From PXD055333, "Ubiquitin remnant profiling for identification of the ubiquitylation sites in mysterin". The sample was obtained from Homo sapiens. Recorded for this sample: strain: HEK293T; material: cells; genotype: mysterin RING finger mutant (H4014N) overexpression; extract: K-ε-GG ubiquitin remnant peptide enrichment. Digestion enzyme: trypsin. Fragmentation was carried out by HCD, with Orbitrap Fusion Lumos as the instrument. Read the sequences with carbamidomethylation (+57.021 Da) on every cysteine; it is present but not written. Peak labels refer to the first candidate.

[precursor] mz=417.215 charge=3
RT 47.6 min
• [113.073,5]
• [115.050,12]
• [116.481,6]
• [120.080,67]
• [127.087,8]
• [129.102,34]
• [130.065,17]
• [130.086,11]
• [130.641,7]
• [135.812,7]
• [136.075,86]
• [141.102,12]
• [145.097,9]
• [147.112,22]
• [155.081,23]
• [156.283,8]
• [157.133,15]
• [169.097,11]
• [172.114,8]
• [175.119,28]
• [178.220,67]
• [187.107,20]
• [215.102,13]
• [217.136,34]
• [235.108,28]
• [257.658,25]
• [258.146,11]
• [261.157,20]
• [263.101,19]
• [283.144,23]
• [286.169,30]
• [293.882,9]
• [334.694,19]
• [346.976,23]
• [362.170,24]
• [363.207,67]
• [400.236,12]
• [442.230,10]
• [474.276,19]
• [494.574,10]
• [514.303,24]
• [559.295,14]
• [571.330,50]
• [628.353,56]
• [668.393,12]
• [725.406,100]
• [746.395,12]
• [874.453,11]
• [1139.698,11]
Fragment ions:
- y1, 175.119
- y3, 474.276
- y4, 571.330
- y4 2+, 286.169
- y5, 628.353
- y6, 725.406
- y6 2+, 363.207
- b2, 215.102
- b3, 362.170
- y2-NH3, 400.236
- a2, 187.107
- int(PG-CO), 127.087
- int(PG), 155.081
- int(DF-CO), 235.108
- int(DF), 263.101
- imm. F, 120.080
- imm. Y, 136.075
Proposed sequence: VDFYPGPGK(+114.04)R [99%]
Calculated mass: 1248.6251 Da | Bonds covered: 7 of 9 | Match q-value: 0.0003 | Species: Homo sapiens | Precursor neutral mass: 1248.623 Da